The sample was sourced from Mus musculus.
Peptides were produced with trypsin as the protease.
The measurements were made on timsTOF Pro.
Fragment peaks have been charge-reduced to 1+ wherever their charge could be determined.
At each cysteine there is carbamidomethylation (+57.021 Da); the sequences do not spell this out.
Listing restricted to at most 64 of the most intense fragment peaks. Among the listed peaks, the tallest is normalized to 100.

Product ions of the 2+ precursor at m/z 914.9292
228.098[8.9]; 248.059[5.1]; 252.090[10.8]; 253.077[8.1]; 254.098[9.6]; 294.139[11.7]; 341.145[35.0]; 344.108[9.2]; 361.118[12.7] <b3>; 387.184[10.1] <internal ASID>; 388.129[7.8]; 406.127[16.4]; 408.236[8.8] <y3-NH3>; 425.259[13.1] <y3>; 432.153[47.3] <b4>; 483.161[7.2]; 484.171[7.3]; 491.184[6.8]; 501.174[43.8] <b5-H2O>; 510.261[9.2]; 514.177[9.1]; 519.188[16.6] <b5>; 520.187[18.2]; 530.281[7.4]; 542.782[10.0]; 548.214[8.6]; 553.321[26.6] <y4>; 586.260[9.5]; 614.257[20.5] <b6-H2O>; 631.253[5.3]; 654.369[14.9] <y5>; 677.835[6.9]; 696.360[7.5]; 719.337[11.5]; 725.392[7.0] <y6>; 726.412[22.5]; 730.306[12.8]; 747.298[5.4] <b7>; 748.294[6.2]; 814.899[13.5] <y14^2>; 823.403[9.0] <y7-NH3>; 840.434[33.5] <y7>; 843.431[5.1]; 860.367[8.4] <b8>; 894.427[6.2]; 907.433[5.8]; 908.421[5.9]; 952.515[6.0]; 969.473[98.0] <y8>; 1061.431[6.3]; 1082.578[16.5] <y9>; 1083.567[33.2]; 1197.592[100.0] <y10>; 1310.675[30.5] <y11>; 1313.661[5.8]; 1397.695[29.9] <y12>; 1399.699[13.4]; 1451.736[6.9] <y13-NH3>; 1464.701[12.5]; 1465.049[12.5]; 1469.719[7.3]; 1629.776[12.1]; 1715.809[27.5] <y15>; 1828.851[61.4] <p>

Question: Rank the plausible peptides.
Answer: (+42.01)-ASCASIDIEDATQHLR (prob. 99%)